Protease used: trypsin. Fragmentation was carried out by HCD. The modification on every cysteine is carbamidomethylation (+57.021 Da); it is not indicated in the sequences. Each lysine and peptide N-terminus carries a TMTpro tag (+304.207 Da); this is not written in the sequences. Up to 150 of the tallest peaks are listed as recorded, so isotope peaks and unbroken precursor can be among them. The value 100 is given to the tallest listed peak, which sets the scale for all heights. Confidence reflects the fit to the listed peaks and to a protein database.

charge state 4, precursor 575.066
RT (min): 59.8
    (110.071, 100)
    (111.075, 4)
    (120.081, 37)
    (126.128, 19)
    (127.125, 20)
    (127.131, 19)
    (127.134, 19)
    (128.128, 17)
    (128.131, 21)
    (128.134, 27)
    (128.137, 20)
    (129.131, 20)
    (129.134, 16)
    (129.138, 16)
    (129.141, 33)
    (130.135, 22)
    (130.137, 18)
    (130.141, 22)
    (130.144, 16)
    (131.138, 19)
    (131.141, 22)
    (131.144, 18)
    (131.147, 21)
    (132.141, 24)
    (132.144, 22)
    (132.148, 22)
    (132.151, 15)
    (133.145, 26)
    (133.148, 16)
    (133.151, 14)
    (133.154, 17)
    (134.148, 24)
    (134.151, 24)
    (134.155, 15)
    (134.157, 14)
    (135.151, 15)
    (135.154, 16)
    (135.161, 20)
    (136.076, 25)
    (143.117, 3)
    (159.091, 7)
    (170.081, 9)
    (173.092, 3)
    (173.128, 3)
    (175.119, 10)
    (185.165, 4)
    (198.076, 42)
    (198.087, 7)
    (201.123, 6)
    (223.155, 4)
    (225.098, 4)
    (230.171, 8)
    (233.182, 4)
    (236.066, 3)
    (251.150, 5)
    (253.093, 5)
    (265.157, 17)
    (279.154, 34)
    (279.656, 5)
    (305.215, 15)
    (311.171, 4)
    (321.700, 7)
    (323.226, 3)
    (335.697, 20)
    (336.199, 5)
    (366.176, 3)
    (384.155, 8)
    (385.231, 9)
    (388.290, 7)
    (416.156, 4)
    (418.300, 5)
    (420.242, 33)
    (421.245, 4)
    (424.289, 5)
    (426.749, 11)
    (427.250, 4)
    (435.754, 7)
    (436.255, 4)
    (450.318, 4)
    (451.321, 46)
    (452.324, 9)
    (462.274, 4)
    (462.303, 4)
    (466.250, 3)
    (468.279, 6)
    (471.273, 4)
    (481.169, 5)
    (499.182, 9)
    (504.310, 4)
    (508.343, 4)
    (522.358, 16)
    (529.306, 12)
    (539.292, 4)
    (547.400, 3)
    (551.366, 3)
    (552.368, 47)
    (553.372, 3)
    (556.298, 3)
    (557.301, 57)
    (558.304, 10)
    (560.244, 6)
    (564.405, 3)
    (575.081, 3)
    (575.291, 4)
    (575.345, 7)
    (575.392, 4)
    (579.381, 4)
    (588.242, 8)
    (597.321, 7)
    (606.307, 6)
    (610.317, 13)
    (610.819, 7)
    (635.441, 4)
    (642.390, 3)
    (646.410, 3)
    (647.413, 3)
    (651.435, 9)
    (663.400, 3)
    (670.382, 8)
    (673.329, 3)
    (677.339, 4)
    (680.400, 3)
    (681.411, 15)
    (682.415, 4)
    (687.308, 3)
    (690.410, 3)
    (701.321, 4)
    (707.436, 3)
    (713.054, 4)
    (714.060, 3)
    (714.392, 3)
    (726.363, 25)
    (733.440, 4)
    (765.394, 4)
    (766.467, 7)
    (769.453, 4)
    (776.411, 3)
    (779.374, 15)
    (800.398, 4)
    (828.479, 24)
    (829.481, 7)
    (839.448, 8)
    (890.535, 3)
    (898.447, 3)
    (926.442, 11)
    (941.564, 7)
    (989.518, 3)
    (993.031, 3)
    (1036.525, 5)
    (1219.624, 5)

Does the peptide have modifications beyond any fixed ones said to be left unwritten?
Yes. What should be reported: deamidation on N8.

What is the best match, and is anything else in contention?
DHLVTAYN[Deamidated]HLFETK
Confidence: 98%
Could also be: none found

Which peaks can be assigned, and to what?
[(110.071, "imm. H"), (111.075, "imm. H iso1"), (120.081, "imm. F"), (126.128, "reporter ion"), (127.125, "reporter ion"), (127.131, "reporter ion"), (127.134, "reporter ion"), (128.128, "reporter ion"), (128.131, "reporter ion"), (128.134, "reporter ion"), (128.137, "reporter ion"), (129.131, "reporter ion"), (129.134, "reporter ion"), (129.138, "reporter ion"), (129.141, "reporter ion"), (130.135, "reporter ion"), (130.137, "reporter ion"), (130.141, "reporter ion"), (130.144, "reporter ion"), (131.138, "reporter ion"), (131.141, "reporter ion"), (131.144, "reporter ion"), (131.147, "reporter ion"), (132.141, "reporter ion"), (132.144, "reporter ion"), (132.148, "reporter ion"), (132.151, "reporter ion"), (133.145, "reporter ion"), (133.148, "reporter ion"), (133.151, "reporter ion"), (133.154, "reporter ion"), (134.148, "reporter ion"), (134.151, "reporter ion"), (134.155, "reporter ion"), (134.157, "reporter ion"), (135.151, "reporter ion"), (135.154, "reporter ion"), (135.161, "reporter ion"), (136.076, "imm. Y"), (173.092, "internal TA"), (173.128, "internal VT-CO"), (201.123, "internal VT"), (223.155, "internal HL-CO"), (225.098, "internal N[Deamidated]H-CO"), (251.150, "internal HL"), (253.093, "internal N[Deamidated]H"), (279.154, "b2++"), (279.656, "b2++ iso1"), (305.215, "cleaved tag"), (335.697, "b3++"), (336.199, "b3++ iso1"), (366.176, "internal N[Deamidated]HL"), (385.231, "b4++"), (416.156, "internal YN[Deamidated]H"), (420.242, "b1"), (421.245, "b1 iso1"), (426.749, "b5-H2O++"), (427.250, "b5-H2O++ iso1"), (435.754, "b5++"), (436.255, "b5++ iso1"), (451.321, "y1"), (452.324, "y1 iso1"), (471.273, "b6++"), (529.306, "a2"), (539.292, "b2-H2O"), (552.368, "y2"), (553.372, "y2 iso1"), (557.301, "b2"), (558.304, "b2 iso1"), (610.317, "b8++"), (610.819, "b8++ iso1"), (642.390, "a3"), (663.400, "y3-H2O"), (670.382, "b3"), (681.411, "y3"), (682.415, "y3 iso1"), (769.453, "b4"), (828.479, "y4"), (829.481, "y4 iso1"), (941.564, "y5"), (1219.624, "b8")]